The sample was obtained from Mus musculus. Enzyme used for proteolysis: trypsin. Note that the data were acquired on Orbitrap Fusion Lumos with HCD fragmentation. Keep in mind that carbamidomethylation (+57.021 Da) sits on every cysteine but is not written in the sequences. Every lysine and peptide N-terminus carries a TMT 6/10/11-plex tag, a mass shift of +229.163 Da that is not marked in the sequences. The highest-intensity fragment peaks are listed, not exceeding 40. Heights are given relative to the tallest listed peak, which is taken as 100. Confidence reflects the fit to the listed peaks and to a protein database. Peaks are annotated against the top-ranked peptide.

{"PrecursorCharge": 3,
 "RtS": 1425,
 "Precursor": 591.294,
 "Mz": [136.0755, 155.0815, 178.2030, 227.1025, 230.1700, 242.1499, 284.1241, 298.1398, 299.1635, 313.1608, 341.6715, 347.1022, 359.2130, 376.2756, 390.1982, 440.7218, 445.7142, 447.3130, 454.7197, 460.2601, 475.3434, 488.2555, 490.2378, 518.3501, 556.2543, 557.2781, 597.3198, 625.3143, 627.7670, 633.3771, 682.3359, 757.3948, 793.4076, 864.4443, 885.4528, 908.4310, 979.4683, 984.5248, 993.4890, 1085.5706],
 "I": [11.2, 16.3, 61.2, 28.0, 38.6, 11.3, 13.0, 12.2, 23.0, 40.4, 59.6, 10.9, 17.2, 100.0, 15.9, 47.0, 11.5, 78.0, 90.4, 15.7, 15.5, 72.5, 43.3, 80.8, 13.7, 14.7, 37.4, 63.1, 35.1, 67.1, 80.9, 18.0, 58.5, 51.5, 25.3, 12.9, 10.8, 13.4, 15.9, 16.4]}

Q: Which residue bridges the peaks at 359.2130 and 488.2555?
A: Taking the difference yields 129.0425, in agreement with glutamate (E), residue mass 129.0426.

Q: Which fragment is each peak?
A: y1 +K 376.2756, y2 +A 447.3130, y3 +A 518.3501, y4 +D 633.3771, y5 +C 793.4076, y6 +A 864.4443, y7 +E 993.4890, b1 +E 359.2130, b2 +E 488.2555, b3 +H 625.3143, b3(2+) 313.1608, b4 +G 682.3359, b4(2+) 341.6715, b5(2+) +P 390.1982, b6 +E 908.4310, b6(2+) 454.7197, b7 +A 979.4683, b7(2+) 490.2378, b9(2+) +CD 627.7670, b6-H2O(2+) 445.7142, a2 460.2601, a3 597.3198, internal GP 155.0815, internal PE 227.1025, internal GPE 284.1241, internal PEA 298.1398, internal ACD 347.1022, whole tag 230.1700

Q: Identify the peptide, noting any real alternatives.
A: EEHGPEACDAAK
Match confidence: confident